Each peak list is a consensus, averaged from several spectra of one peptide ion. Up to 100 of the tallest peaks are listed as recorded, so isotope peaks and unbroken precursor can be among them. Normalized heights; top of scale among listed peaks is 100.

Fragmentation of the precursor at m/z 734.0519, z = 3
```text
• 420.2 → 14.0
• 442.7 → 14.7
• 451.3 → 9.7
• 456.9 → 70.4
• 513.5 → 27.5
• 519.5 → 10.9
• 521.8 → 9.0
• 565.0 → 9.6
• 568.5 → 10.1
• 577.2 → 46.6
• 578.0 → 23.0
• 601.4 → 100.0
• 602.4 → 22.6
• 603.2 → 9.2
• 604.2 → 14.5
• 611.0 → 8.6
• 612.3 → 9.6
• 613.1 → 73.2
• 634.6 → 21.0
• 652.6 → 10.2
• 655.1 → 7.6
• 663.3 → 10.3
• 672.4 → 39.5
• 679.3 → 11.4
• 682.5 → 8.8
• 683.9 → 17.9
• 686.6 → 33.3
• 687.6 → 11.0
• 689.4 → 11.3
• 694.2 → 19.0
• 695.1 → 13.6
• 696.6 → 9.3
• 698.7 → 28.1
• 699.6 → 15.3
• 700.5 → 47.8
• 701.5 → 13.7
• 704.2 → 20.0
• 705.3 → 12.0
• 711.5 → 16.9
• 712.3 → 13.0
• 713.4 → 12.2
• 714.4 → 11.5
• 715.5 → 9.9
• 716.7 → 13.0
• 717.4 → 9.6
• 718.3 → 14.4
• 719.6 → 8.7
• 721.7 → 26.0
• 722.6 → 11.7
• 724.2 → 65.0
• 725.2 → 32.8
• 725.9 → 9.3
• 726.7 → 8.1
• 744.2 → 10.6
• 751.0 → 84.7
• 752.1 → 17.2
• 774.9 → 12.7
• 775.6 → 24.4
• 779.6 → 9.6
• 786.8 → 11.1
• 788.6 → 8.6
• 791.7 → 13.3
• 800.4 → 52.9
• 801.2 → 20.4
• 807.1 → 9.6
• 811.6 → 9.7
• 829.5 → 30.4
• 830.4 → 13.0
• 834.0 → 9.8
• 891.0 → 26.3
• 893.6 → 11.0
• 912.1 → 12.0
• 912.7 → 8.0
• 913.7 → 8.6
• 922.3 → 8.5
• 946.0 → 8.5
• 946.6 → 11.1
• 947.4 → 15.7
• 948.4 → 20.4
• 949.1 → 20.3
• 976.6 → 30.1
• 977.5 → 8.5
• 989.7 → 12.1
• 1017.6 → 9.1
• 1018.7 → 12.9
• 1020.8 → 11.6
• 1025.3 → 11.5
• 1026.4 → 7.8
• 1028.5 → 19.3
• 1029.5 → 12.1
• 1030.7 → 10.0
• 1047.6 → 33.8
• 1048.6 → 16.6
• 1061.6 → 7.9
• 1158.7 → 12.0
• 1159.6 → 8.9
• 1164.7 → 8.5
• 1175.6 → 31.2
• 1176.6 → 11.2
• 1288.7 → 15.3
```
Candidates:
1) (itraq8)-DVANAHIQAFEVPSANGR: 99%
Intensity explained: 43% | Cleavages seen: 8 of 17
Labelled peaks: y6 601.4; y7 700.5; y8 829.5; y9 976.6; y10 1047.6; y11 1175.6; y12 1288.7; y17^2 891.0; b1 420.2; b6^2 456.9; b7^2 513.5; b8^2 577.2; b9^2 613.1; b10^2 686.6; b11^2 751.0; b12^2 800.4; y6 iso1 602.4; y7 iso1 701.5; y8 iso1 830.4; y9 iso1 977.5; y10 iso1 1048.6; y11 iso1 1176.6

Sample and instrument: The sample is from Arabidopsis thaliana. The peptide ions were fragmented by CID. MS2 resolution: low (0.5 m/z tolerance).